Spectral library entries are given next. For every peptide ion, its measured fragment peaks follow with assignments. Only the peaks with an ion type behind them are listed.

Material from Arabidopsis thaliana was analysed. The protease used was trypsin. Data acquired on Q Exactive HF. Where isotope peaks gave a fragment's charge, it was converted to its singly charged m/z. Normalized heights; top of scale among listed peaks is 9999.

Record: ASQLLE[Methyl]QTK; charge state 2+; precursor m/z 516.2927
[
84.045 2160 = imm(Q-NH3)
84.082 1958 = imm(K-NH3)
86.097 7959 = imm(L/I)
101.071 9999 = imm(Q)
129.102 5247 = y1-H2O+
130.087 2543 = y1-NH3+
131.081 2252 = a2+
141.066 1634 = b2-H2O+
147.113 5121 = y1+
159.076 3991 = b2+
216.099 2288 = int SQ
248.160 2038 = y2+
269.125 2356 = b3-H2O+
287.135 2838 = b3+
358.208 1266 = y3-H2O+
359.193 1215 = y3-NH3+
376.220 1993 = y3+
400.219 1399 = b4+
501.264 1082 = y4-H2O+
519.277 4866 = y4+
632.361 7641 = y5+
745.446 7566 = y6+
855.494 5341 = y7-H2O+
856.476 1993 = y7-NH3+
873.505 1193 = y7+
]
Match confidence: 90%

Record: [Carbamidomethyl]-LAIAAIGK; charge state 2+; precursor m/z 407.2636
[
86.097 3670 = imm(L/I)
129.103 961 = y1-H2O+
143.118 9999 = a1+
147.113 682 = y1+
187.107 1101 = y2-NH3+
204.134 1454 = y2+
214.155 4433 = a2+
242.150 2097 = b2+
256.165 1261 = int AIA
317.219 832 = y3+
327.203 927 = int AIAA
388.259 851 = y4+
459.294 1506 = y5+
572.376 2728 = y6+
643.413 1479 = y7+
]
Match confidence: 85%